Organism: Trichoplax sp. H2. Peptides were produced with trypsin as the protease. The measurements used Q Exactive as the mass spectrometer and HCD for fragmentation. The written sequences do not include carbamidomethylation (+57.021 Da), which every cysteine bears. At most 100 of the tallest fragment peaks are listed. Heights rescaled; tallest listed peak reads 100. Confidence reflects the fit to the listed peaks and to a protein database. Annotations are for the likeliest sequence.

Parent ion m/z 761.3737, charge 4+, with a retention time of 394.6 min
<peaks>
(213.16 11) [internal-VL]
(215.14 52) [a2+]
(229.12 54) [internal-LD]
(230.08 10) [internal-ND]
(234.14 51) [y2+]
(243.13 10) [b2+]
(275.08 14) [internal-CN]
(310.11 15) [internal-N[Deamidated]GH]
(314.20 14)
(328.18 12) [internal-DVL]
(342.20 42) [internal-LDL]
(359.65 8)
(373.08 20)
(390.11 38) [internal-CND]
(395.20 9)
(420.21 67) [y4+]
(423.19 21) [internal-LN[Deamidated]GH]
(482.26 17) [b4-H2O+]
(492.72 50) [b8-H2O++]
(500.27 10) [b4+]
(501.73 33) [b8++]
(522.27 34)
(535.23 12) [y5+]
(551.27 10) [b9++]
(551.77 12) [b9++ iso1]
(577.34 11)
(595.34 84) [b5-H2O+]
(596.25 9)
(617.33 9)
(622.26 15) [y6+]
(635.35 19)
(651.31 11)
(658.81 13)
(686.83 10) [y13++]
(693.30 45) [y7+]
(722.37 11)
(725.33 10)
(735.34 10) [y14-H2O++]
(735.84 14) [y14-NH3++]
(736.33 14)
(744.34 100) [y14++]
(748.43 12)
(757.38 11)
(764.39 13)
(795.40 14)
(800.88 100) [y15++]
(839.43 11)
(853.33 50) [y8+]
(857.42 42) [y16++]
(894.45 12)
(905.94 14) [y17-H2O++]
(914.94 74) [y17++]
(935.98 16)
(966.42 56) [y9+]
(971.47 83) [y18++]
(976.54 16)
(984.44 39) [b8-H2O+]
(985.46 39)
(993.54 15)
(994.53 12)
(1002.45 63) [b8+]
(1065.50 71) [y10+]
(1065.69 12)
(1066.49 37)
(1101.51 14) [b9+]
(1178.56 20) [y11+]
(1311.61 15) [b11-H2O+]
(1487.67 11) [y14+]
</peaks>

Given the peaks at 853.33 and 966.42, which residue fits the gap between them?
The residue matching the gap of 113.09 is leucine or isoleucine (L/I), residue mass 113.08.

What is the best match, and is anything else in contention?
  ELKEICNDVLDLLN[Deamidated]GHLVLCASDGESK [0.98]